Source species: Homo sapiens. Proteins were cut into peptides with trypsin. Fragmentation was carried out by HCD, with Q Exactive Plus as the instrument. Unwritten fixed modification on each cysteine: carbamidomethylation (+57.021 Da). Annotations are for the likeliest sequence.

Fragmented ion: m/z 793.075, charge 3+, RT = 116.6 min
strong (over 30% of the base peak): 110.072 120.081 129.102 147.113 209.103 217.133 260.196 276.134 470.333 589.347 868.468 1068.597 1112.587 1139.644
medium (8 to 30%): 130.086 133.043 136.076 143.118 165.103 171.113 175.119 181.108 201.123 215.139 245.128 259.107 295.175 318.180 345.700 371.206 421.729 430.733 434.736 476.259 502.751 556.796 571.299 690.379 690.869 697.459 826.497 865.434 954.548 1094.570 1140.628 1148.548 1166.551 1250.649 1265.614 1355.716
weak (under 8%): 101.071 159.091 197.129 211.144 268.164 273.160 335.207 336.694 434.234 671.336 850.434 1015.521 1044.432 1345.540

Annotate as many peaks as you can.
ion	m/z
y9	1112.59
Imm-F	120.08
y7	868.47
b2	209.10
Imm-H	110.07
b6	589.35
internal PF-CO	217.13
y1-H2O	129.10
y1	147.11
b10-H2O^2	502.75
b12	1166.55
internal AV	171.11
internal AV-CO	143.12
b5	476.26
b7^2	345.70
b13	1265.61
a2	181.11
y9^2	556.80
y4	571.30
y7^2	434.74
internal PF	245.13
y1-NH3	130.09
y12	1355.72
Imm-C(cam)	133.04
b6^2	295.18
b12-H2O	1148.55
internal IT	215.14
internal SI	201.12
y9-H2O	1094.57
y11-H2O	1250.65
y8	1015.52
b8	850.43
Imm-W	159.09
y3	434.23
internal PAV	268.16
b7-H2O^2	336.69
internal VP	197.13

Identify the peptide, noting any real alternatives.
* HAPAVITCTASGVPFPSIHWTK (prob. 99%)